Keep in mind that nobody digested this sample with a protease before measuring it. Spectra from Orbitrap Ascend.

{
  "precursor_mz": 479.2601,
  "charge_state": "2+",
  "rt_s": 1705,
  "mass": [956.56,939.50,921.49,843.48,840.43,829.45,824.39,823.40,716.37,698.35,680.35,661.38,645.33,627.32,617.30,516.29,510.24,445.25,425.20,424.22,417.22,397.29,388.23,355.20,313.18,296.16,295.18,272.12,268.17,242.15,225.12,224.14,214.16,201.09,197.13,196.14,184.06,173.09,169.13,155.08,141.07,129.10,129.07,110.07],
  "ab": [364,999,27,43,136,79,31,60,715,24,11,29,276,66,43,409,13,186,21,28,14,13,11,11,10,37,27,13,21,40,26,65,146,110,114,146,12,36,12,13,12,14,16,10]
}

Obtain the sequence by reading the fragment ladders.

Charge 2+ and m/z 479.2601 put the neutral mass of the precursor at 956.506 Da.

Beginning at water plus a proton (19.018), read the y ions from the C-terminus:
y ion 388.23: +369.21 = an unread stretch
y ion 445.25: +57.02 = G
y ion 516.29: +71.04 = A
y ion 645.33: +129.04 = E
y ion 716.37: +71.04 = A
y ion 829.45: +113.08 = L/I
Difference between MH+ and the last y ion: 128.06 = Q

b series, reading in from the N-terminus, initial value a proton (1.007):
b2 242.15: +241.14 = a mass that would fit L/I + Q
b3 313.18: +71.03 = A
b ion 840.43: +527.25 = an unread stretch
Mass difference, last b ion to MH+ minus H2O: 99.07 = V

Joining the ladders at b 840.43 and y 388.23: 270.14 = a mass that would fit N + R

The steps fix QLAEAG[gap 270.14]V, where a mass stands for residues that they leave open. Leu and Ile weigh the same, so both are written L.

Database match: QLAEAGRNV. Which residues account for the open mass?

- RN: calculated 270.144, observed 270.14
The whole peptide comes to 956.504 Da, against 956.506 measured.

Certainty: confident, 99%
Peak identities: int. AG = 129.07 | int. AE-CO = 173.09 | int. AE = 201.09 | a2 = 214.16 | b2-H2O = 224.14 | b2-NH3 = 225.12 | b2 = 242.15 | int. AEA = 272.12 | b3-H2O = 295.18 | b3-NH3 = 296.16 | b3 = 313.18 | y3 = 388.23 | b4-H2O = 424.22 | b4-NH3 = 425.20 | y4 = 445.25 | y5 = 516.29 | y6-H2O = 627.32 | y6 = 645.33 | y7-H2O = 698.35 | y7 = 716.37 | b8-NH3 = 823.40 | y8 = 829.45 | b8 = 840.43